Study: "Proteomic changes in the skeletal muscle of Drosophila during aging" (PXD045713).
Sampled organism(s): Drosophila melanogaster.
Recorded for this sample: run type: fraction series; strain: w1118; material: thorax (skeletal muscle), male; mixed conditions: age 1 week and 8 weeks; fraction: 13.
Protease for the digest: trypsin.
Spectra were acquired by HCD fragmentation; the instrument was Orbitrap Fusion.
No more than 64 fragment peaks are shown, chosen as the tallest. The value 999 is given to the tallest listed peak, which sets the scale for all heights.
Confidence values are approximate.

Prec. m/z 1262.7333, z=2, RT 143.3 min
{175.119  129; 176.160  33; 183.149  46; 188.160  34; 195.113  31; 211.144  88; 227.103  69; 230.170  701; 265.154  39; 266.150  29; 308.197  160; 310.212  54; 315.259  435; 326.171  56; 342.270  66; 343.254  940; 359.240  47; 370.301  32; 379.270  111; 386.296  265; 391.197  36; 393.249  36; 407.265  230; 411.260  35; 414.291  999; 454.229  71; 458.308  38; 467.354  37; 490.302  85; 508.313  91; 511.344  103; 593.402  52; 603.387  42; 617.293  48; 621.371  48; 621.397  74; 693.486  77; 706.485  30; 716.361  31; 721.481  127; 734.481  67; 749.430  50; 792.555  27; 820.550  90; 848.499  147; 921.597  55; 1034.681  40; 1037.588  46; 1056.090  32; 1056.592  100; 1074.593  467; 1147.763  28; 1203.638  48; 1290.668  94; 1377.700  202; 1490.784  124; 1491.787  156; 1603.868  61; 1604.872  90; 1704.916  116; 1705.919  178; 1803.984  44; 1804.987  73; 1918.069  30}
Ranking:
1) [+229.1629]-LAPPLVTLLSSEPEVQYVALR [0.99]
Modified residues: a TMT 6/10/11-plex tag on the N-terminus | Molecular formula: C114[13C]4H195N26[15N]O33 | Intensity explained: 91% | Backbone bonds with an ion: 17 of 20 | Source protein: AP complex subunit beta (AP-1-2beta, Q24253) | Organism: Drosophila melanogaster | Precursor neutral mass: 2523.452 Da | Order taken from the database: P4-L5, P13-E14, A19-L20
Assignments:
414.291: b2
343.254: b1
230.170: tag ion
1074.593: y9
315.259: a1
386.296: a2
407.265: internal PPLV
1377.700: y12
1705.919: y15 M+1
308.197: internal PPL
1491.787: y13 M+1
848.499: y7
175.119: y1
721.481: b5
1490.784: y13
1704.916: y15
511.344: b3
1056.592: y9-H2O
1290.668: y11
508.313: internal PPLVT
1604.872: y14 M+1
820.550: b6
211.144: internal PL
693.486: a5
621.397: internal PPLVTL
1804.987: y16 M+1
454.229: internal PEVQ
227.103: internal EP
1603.868: y14
326.171: internal PEV
921.597: b7
310.212: internal PLV
749.430: y6
1203.638: y10
617.293: internal PEVQY
621.371: y5
359.240: y3
183.149: internal PL-CO
1803.984: y16
1034.681: b8
458.308: y4
391.197: internal VQY
411.260: internal PLVT
1056.090: y19++
195.113: internal PP
716.361: internal PEVQYV
266.150: internal APP
1147.763: b9
792.555: a6